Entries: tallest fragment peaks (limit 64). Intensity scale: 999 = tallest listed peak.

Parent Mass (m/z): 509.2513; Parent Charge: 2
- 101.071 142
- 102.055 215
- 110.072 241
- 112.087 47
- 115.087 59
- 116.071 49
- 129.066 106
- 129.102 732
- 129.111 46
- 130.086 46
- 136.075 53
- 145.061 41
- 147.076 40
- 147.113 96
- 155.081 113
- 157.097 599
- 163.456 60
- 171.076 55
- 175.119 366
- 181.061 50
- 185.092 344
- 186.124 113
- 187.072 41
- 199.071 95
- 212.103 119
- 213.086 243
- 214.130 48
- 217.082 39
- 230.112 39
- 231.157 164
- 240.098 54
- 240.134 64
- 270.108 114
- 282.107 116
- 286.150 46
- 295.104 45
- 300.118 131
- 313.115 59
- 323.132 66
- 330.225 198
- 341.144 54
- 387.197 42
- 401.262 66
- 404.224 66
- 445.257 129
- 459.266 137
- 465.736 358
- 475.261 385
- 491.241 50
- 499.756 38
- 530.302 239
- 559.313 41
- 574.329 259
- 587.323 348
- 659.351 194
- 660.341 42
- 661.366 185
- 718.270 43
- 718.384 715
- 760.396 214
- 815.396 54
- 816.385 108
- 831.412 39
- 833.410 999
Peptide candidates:
1) SPDGSVATQR	confident, 99%
Formula: C40H68N14O17 | Mass error: -0.6 ppm | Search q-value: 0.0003 | Stretches of unproven order: T8-Q9
Ions assigned:
m/z 175.119: y1 +R
m/z 404.224: y3 +TQ
m/z 475.261: y4 +A
m/z 574.329: y5 +V
m/z 661.366: y6 +S
m/z 718.384: y7 +G
m/z 833.410: y8 +D
m/z 465.736: y9^2 +P
m/z 185.092: b2 +SP
m/z 300.118: b3 +D
m/z 286.150: y2-NH3
m/z 387.197: y3-NH3
m/z 815.396: y8-H2O
m/z 816.385: y8-NH3
m/z 282.107: b3-H2O
m/z 157.097: a2
m/z 145.061: GS internal
m/z 212.103: TQ-H2O internal
m/z 213.086: PD internal
m/z 230.112: TQ internal
m/z 270.108: PDG internal
m/z 101.071: imm. Q
m/z 112.087: imm. R-NH3

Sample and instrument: The material is from Sus scrofa domesticus. The protease here was trypsin. Data were collected on Q Exactive.